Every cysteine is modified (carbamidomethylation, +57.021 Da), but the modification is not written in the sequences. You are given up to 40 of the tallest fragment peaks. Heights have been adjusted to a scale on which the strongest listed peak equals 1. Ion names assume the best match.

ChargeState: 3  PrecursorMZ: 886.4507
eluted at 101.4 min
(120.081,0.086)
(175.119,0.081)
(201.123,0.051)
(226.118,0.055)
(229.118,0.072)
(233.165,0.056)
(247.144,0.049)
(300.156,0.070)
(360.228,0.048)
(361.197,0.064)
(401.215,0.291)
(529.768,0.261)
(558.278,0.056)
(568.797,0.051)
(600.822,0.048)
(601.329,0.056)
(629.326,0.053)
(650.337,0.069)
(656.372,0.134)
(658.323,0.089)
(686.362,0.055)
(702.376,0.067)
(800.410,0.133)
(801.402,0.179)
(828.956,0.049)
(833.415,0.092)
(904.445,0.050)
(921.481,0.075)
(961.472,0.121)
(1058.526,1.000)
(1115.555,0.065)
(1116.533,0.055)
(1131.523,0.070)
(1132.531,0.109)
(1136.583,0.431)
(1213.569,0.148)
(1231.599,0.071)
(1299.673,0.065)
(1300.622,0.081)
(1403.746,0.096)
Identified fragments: imm. F at 120.081, y1 at 175.119, a2 at 201.123, int PGA at 226.118, b2 at 229.118, b3 at 300.156, y3 at 401.215, y10 2+ at 529.768, b10 2+ at 558.278, y5 at 629.326, b12 2+ at 650.337, b6 at 656.372, b15 2+ at 800.410, y7 at 833.415, y8 at 904.445, y9 at 961.472, y10 at 1058.526, b10 at 1115.555, b12 at 1299.673
Candidate: IDALSRPGSW[Dioxidation]LASNVPGAGFLDPER - 0.85
Modifications: dioxidation on W10 | Mass error: +2.2 ppm | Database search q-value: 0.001 | Species: Mycobacterium tuberculosis | Neutral mass: 2656.330 Da | Stretches of unproven order: I1-D2, L4-R6, P7-W10, L11-A12, S13-V15, G19-F20, L21-D22, P23-E24

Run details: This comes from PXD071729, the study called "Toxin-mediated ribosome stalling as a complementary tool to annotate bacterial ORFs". Organism(s): Mycobacterium tuberculosis H37Rv. Enzyme: trypsin. Source instrument: Orbitrap Eclipse.